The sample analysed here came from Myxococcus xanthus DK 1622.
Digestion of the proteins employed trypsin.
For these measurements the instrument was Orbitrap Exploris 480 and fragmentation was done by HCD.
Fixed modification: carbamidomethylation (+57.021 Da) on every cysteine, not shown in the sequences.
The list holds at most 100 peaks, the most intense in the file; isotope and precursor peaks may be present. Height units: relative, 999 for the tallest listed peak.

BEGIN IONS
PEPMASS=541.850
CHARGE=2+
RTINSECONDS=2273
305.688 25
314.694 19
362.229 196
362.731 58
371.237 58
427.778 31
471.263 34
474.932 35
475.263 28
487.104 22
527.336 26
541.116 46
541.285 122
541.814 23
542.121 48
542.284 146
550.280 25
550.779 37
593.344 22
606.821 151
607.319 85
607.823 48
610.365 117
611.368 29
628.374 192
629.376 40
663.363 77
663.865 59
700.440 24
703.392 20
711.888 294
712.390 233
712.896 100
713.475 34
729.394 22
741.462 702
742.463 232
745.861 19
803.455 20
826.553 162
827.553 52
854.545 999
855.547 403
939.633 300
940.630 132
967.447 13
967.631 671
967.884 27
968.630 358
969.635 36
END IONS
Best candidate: RLSGLTLLLP
Assignment confidence: 98%
Monoisotopic mass: 1081.6859 Da; Explained intensity: 73%; Cleavages seen: 5 of 9; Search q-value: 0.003; Protein: oxoglutarate dehydrogenase (succinyl-transferring) (sucA, Q1CZK3); Measured neutral mass: 1081.685 Da; Specificity: one end was not made by the enzyme; Order not shown by the fragments: R1-L5
Peaks accounted for: 854.545 b8, 741.462 b7, 967.631 b9, 855.547 b8 isotope, 968.630 b9 isotope, 939.633 a9, 742.463 b7 isotope, 362.229 b7-H2O++, 628.374 b6, 826.553 a8, 940.630 a9 isotope, 610.365 b6-H2O, 362.731 b7-H2O++ isotope, 371.237 b7++, 827.553 a8 isotope, 629.376 b6 isotope, 969.635 b9 2nd isotope, 427.778 b8++, 611.368 b6-H2O isotope, 527.336 b5, 305.688 b6-H2O++, 314.694 b6++